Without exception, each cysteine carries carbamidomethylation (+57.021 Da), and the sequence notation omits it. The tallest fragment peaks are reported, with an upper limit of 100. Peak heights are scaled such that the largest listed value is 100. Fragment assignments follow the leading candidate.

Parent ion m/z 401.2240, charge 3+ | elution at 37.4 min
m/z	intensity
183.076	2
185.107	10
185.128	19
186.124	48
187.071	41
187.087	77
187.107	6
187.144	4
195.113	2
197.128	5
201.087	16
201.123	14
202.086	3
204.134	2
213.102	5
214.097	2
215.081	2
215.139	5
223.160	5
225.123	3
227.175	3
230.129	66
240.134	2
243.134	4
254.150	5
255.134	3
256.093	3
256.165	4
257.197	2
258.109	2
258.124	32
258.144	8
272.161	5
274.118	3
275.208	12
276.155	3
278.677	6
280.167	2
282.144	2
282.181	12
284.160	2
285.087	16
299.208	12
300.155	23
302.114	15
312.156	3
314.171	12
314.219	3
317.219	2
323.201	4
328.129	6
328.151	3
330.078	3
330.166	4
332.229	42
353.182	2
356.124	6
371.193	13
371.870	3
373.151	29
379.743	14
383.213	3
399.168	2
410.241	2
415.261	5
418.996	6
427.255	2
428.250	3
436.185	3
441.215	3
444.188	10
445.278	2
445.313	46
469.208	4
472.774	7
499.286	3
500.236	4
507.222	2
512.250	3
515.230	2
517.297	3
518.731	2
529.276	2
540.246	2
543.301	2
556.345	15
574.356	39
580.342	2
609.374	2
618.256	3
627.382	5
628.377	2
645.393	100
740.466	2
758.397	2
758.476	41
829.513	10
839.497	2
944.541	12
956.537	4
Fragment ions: 275.208 (y2 +KK), 332.229 (y3 +G), 445.313 (y4 +L), 223.160 (y4(2+)), 574.356 (y5 +E), 645.393 (y6 +A), 323.201 (y6(2+)), 758.476 (y7 +L), 379.743 (y7(2+)), 829.513 (y8 +A), 415.261 (y8(2+)), 944.541 (y9 +D), 472.774 (y9(2+)), 258.124 (b2 +AW), 373.151 (b3 +D), 444.188 (b4 +A), 257.197 (y2-18), 314.219 (y3-18), 556.345 (y5-18), 278.677 (y5-18(2+)), 627.382 (y6-18), 740.466 (y7-18), 230.129 (a2), 183.076 (int AE-18), 185.128 (int AL), 186.124 (int GK), 187.071 (int DA), 201.087 (int AE), 215.139 (int EL-28), 225.123 (int EL-18), 243.134 (int EL), 256.165 (int ALA), 274.118 (int WD-28), 299.208 (int LGK), 300.155 (int DAL), 302.114 (int WD), 314.171 (int LAE), 371.193 (int DALA), 427.255 (int LAEL), 428.250 (int ELGK)
Possible peptides: {"AWDALAELGKK": "near certain"}
PTMs: none | Formula: C55H88N14O16 | Precursor error: -0.1 ppm | Share of listed intensity explained: 71% | Bond coverage: 8 of 10 | Taxon: Chaetomium thermophilum | Neutral mass: 1200.650 Da | Residues whose order the peaks leave open: A1-W2

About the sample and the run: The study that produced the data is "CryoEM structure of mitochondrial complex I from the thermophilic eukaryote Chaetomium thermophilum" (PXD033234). This sample is of Thermochaetoides thermophila origin. The sample: material: purified mitochondrial complex I. Digested with trypsin. The measurements used Orbitrap Fusion Lumos as the mass spectrometer and HCD for fragmentation.